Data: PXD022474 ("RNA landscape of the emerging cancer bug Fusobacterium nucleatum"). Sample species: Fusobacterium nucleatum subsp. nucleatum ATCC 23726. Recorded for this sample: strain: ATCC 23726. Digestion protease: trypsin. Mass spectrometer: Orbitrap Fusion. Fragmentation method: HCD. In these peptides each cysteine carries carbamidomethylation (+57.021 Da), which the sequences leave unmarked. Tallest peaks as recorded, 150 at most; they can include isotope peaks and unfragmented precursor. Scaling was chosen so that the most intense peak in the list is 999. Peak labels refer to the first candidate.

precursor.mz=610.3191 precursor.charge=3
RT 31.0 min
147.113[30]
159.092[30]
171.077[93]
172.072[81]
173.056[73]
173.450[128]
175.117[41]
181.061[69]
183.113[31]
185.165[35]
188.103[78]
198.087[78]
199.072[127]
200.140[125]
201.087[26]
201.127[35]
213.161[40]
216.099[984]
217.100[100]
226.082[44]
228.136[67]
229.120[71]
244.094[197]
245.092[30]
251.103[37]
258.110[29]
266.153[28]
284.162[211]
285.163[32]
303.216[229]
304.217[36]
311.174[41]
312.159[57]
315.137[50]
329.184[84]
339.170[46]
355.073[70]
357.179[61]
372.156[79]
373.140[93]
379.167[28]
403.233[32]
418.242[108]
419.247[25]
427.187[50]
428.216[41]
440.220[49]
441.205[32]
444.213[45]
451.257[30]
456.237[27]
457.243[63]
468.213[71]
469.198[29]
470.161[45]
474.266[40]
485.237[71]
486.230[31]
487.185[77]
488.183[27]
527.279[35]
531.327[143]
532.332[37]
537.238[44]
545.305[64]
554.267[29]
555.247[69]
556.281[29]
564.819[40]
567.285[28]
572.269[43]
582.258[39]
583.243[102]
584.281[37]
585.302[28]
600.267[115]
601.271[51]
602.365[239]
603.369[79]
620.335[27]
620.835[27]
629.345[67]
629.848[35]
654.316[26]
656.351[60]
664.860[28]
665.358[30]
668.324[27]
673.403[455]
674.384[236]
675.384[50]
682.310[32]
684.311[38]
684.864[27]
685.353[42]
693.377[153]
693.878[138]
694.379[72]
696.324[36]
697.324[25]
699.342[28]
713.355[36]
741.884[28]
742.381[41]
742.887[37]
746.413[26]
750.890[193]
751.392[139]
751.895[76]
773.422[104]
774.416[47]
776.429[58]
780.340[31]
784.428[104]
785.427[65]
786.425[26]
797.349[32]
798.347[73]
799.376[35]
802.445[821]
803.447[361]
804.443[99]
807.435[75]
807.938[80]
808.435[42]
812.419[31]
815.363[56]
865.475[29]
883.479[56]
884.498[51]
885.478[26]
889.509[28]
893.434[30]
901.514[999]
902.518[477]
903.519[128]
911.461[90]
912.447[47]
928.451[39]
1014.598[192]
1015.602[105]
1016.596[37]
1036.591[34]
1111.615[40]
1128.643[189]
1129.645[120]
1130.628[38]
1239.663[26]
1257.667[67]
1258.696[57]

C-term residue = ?
K = lysine.

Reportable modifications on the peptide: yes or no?
Yes. Modification list: deamidation on N4.

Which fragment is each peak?
147.11 y1 | 303.22 y2 | 418.24 y3 | 531.33 y4 | 602.37 y5 | 673.40 y6 | 802.45 y7 | 901.51 y8 | 451.26 y8^2+ | 1014.60 y9 | 1128.64 y10 | 564.82 y10^2+ | 629.35 y11^2+ | 664.86 y12^2+ | 693.38 y13^2+ | 750.89 y14^2+ | 807.44 y15^2+ | 216.10 b2 | 329.18 b3 | 444.21 b4 | 572.27 b6 | 815.36 b8 | 784.43 y7-18 | 1111.62 y10-17 | 620.34 y11-18^2+ | 620.84 y11-17^2+ | 656.35 y12-17^2+ | 684.86 y13-17^2+ | 741.88 y14-18^2+ | 742.38 y14-17^2+ | 198.09 b2-18 | 199.07 b2-17 | 311.17 b3-18 | 312.16 b3-17 | 427.19 b4-17 | 555.25 b6-17 | 797.35 b8-18 | 188.10 a2 | 173.06 int N[Deamidated]G | 185.17 int IV-28 | 200.14 int NI-28 | 201.09 int AE | 213.16 int IV | 226.08 int EN-18 | 228.14 int NI | 229.12 int IN[Deamidated] | 244.09 int EN | 258.11 int GAE | 339.17 int ENI-18 | 357.18 int ENI | 372.16 int GAEN | 373.14 int N[Deamidated]GAE | 428.22 int AENI | 217.10 b2 13C | 304.22 y2 13C | 419.25 y3 13C | 532.33 y4 13C | 603.37 y5 13C | 629.85 y11^2+ 13C | 665.36 y12^2+ 13C | 693.88 y13^2+ 13C | 694.38 y13^2+ 13C2 | 742.89 y14-17^2+ 13C | 751.39 y14^2+ 13C | 751.90 y14^2+ 13C2 | 785.43 y7-18 13C | 786.43 y7-18 13C2 | 803.45 y7 13C | 807.94 y15^2+ 13C | 808.44 y15^2+ 13C2 | 902.52 y8 13C | 903.52 y8 13C2 | 1015.60 y9 13C | 1016.60 y9 13C2 | 1129.65 y10 13C

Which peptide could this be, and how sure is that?
TNIN[Deamidated]GAENIVEAAIDRK
Confidence in the match: very strong